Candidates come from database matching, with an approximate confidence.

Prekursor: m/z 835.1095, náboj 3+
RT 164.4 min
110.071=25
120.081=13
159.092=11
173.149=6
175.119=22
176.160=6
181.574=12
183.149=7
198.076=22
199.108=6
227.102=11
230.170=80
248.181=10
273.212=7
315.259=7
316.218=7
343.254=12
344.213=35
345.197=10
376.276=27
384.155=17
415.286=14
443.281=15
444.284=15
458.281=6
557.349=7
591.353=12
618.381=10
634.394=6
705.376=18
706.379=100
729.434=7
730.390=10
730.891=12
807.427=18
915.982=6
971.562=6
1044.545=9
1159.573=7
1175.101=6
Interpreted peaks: 175.12 [y1 +R] | 1044.55 [y8] | 1159.57 [y9 +D] | 343.25 [b1 +[TMT6plex]-L] | 618.38 [b3 +FQ] | 730.39 [b10²⁺] | 315.26 [a1] | 120.08 [Imm-F] | 159.09 [Imm-W] | 230.17 [intact tag] | 730.89 [b10²⁺ 13C]
Best match: [TMT6plex]-LFQLNREVDDLEQWIAER
Chance of being right: 90%
PTMs: a TMT 6/10/11-plex tag on the N-terminus
Molecular formula: C109[13C]4H176N29[15N]O34
Monoisotopic mass: 2502.3070 Da
Backbone bonds with an ion: 5 of 17
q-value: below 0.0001
Protein's organism: Mus musculus
Residues whose order the peaks leave open: F2-Q3, L4-D9, L11-E17

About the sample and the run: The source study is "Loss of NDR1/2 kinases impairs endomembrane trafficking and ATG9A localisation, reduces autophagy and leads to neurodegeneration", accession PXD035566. The sample was sourced from Mus musculus. The sample: strain: C57BL/6J background; material: hippocampus; time: postnatal day 20; extract: total proteome (phospho-enrichment flow-through), high-pH reversed-phase fraction; tmt mix: 5 control and 5 Ndr1/2 double knockout hippocampi; fraction: high-pH fraction 4. Digestion protease: trypsin. Instrument used: Orbitrap Eclipse. Fragmentation used: HCD.